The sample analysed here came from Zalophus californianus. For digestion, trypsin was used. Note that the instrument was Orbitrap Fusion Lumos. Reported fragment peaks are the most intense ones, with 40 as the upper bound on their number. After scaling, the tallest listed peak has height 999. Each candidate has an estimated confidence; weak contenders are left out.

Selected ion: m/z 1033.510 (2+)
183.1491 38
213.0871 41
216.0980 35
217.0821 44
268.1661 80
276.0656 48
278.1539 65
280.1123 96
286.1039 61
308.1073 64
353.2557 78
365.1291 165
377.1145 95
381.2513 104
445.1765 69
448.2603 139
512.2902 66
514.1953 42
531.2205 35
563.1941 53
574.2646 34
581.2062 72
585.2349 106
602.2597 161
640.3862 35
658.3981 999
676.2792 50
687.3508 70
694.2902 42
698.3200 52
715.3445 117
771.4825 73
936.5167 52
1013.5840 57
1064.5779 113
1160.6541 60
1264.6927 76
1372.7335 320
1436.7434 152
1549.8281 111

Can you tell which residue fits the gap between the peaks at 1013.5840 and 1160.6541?
Measured gap 147.0701 versus residue mass 147.0684: a match to phenylalanine (F).

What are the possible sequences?
TDC[Carbamidomethyl]FGLPDFGNAIPIGLMK [99%]

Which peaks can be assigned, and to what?
213.0871 int. PD, 217.0821 b2, 268.1661 int. GLP, 276.0656 int. DC[Carbamidomethyl], 278.1539 y2, 280.1123 int. C[Carbamidomethyl]F-CO, 308.1073 int. C[Carbamidomethyl]F, 365.1291 int. C[Carbamidomethyl]FG, 377.1145 b3, 381.2513 int. IPIG, 448.2603 y4, 512.2902 int. PIGLM, 531.2205 int. PDFGN, 563.1941 b5-H2O, 581.2062 b5, 602.2597 int. PDFGNA, 658.3981 y6, 676.2792 b6-H2O, 694.2902 b6, 771.4825 y7, 1013.5840 y10, 1160.6541 y11, 1372.7335 y13
Looks chimeric with: TTTNVLGDSLGAGIVEYLSR, charge 2, m/z 1033.54; its peaks: 936.5167 y8, 1064.5779 y10, 1264.6927 y12, 1436.7434 y14, 1549.8281 y15